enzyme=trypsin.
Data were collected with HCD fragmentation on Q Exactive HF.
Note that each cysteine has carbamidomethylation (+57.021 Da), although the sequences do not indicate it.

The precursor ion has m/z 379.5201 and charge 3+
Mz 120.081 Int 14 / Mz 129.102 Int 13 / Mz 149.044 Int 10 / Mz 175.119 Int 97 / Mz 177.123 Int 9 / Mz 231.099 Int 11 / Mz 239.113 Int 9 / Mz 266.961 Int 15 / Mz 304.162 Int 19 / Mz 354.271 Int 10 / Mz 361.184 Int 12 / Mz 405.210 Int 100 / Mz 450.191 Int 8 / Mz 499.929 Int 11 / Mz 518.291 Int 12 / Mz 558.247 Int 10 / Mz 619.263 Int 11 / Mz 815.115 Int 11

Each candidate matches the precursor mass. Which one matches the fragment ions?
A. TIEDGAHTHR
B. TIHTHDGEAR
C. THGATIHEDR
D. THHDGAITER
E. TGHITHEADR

Option D.

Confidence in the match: firm
Annotated peaks:
405.210: y3
175.119: y1
304.162: y2
518.291: y4
619.263: b6
231.099: internal-TE
239.113: b2